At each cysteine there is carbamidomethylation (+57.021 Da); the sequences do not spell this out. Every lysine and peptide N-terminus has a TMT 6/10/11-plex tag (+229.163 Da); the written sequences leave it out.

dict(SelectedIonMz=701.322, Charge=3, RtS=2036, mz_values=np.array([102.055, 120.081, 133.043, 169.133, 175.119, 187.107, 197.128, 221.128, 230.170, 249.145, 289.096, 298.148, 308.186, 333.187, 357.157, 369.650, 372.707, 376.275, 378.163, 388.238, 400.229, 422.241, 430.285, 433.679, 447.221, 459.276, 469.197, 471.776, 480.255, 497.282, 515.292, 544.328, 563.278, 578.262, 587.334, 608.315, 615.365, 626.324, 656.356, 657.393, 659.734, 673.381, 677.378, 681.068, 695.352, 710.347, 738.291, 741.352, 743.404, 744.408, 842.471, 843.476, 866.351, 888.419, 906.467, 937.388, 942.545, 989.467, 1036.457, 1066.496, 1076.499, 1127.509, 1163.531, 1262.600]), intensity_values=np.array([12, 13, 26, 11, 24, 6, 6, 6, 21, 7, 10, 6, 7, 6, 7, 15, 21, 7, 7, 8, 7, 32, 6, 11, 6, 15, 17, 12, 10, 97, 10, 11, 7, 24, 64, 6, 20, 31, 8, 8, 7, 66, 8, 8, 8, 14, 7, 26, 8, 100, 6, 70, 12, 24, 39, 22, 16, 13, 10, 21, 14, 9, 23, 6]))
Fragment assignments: {"y1 +R": 175.119, "y3 +TG": 333.187, "y5 +TE": 563.278, "y6 +F": 710.347, "y8 +PV": 906.467, "y9 +C": 1066.496, "b2 +CG": 447.221, "b3 +M": 578.262, "b4 +C": 738.291, "b5 +Q": 866.351, "b6 +A": 937.388, "b7 +V": 1036.457, "immonium E": 102.055, "immonium F": 120.081, "immonium C(cam)": 133.043, "whole tag": 230.170}
Ranking:
1. CGMCQAVCPVFTETGR (firm, 99%)
Molecular formula: C83[13C]4H141N24[15N]O27S4
Backbone bonds with an ion: 11 of 15
Measured neutral mass: 2100.944 Da
Residues whose order the peaks leave open: C1-G2, P9-V10, T12-E13, T14-G15

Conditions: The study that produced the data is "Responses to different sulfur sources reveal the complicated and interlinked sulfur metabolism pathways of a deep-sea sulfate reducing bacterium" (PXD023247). Sample from Oceanidesulfovibrio marinus. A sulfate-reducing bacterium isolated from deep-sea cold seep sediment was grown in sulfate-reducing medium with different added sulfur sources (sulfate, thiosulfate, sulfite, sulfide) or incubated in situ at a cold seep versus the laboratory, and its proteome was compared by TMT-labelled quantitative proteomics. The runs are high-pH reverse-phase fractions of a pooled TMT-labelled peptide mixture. Sample details: run type: fraction series; strain: CS1; material: cells. The protease here was trypsin. Instrument: Q Exactive Plus; fragmentation: HCD.